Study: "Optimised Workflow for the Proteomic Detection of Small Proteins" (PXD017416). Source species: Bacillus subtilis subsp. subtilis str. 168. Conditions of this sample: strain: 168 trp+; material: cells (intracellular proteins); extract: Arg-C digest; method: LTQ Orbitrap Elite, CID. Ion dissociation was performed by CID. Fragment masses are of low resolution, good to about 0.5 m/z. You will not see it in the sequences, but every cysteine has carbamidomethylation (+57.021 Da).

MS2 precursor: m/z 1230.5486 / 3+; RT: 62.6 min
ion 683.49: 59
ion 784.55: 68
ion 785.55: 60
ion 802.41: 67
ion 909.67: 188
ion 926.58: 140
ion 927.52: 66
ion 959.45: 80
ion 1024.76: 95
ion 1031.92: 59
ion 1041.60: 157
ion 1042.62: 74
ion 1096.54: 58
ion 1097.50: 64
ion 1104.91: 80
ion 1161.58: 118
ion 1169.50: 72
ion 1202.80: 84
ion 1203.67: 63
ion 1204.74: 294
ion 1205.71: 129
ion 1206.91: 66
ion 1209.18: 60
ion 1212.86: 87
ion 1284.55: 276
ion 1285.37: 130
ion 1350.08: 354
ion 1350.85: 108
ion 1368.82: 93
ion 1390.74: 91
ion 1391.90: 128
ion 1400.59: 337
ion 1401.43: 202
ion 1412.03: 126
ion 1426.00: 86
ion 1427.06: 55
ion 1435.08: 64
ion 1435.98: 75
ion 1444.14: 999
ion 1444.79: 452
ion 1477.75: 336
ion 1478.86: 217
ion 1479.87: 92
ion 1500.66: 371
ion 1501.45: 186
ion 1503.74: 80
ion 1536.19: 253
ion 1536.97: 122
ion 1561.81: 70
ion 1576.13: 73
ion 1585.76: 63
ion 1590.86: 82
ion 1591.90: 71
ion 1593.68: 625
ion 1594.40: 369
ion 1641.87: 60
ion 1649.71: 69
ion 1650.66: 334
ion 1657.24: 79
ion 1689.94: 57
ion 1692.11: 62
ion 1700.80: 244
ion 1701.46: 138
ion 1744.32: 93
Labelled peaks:
683.49: y6
1391.90: y11
1161.58: y20^2
1350.08: y23^2 +MVM(ox)
1400.59: y24^2 +T
1444.14: y25^2 +S
1500.66: y26^2 +L
1593.68: y28^2 +DA
1650.66: y29^2 +I
1744.32: y31^2 +ST
802.41: b8
1503.74: b27^2
1576.13: b29^2 +SG
909.67: y8-H2O
784.55: b8-H2O
1202.80: b12-H2O
1700.80: y30^2 or b31^2
Possible identities:
1. NSSTIDALSTMVM(ox)EGSMVKVISWYDN(deam)ESGYSNR as its M+1 isotope, probability 0.80
Neutral mass: 3688.624 Da (M+1 peak)